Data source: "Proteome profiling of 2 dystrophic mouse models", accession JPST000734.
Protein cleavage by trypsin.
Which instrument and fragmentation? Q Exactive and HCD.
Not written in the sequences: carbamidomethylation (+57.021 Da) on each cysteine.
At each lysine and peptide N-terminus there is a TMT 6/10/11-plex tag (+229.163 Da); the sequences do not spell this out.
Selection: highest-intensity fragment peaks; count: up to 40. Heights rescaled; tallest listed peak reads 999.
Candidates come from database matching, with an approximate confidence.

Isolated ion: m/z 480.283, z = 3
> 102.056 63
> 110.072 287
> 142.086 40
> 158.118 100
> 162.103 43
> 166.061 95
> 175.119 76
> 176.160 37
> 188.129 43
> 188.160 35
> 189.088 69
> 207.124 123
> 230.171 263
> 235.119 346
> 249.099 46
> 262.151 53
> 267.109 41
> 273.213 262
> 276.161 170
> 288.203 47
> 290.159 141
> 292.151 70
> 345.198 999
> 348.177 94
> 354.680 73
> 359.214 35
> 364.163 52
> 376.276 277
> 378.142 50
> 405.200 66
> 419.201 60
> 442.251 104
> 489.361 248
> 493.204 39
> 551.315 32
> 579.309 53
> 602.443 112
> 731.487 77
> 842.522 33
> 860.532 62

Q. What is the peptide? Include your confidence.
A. DPHEEILK
Confidence in the match: very strong, 99%

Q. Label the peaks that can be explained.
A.
102.06,E immonium
110.07,H immonium
207.12,internal-PH-CO
230.17,cleaved tag
235.12,internal-PH
249.10,internal-HE-H2O
267.11,internal-HE
290.16,b3++
345.20,b1
354.68,b4++
364.16,internal-PHE
376.28,y1
419.20,b5++
442.25,b2
489.36,y2
493.20,internal-PHEE
551.32,a3
579.31,b3
602.44,y3
731.49,y4
842.52,y5-H2O
860.53,y5

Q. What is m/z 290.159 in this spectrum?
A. The identity of the m/z 290.159 peak is b3++: the first 3 residues (DPH), charge 2+.